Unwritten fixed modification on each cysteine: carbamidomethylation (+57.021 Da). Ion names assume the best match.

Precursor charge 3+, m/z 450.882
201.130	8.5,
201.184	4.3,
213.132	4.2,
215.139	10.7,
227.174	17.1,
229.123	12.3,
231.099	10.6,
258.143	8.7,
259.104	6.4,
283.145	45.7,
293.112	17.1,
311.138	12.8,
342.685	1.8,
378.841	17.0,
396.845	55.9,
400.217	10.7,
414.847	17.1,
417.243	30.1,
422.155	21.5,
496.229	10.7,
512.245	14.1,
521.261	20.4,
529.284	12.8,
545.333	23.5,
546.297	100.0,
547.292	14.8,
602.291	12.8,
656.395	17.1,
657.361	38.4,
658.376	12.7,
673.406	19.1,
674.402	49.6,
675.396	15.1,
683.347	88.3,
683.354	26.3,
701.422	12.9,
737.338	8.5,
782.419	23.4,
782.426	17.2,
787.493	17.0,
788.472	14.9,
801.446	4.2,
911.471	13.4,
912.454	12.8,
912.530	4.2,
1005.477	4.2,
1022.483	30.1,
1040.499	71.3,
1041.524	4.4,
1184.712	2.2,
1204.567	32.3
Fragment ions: y3 (417.243); y4 (546.297); y5 (683.347); y6 (782.419); y7 (911.471); y8 (1040.499); y9²⁺ (602.291); b2 (311.138); y3-NH3 (400.217); y8-H2O (1022.483); y8-NH3²⁺ (512.245); a2 (283.145); int YE (293.112); int YEE (422.155)
Best candidate: FYEEVHELER 0.99
Modifications: none; Elemental formula: C61H87N15O20; Monoisotopic mass: 1349.6252 Da; Bonds covered: 7 of 9; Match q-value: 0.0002; Measured neutral mass: 1349.624 Da; Residues whose order the peaks leave open: L8-R10

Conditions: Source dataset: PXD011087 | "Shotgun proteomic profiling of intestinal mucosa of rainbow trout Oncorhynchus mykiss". Sample from Oncorhynchus mykiss. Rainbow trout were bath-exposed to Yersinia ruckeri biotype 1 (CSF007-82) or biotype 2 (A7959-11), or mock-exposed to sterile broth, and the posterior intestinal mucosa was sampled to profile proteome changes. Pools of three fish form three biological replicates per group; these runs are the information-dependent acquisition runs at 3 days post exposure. Recorded for this sample: material: posterior intestinal mucosa; treatment: mock exposure (sterile tryptic soya broth); time: 3 days post exposure; extract: FASP tryptic digest. Proteins were proteolysed with trypsin. MS used: TripleTOF 5600.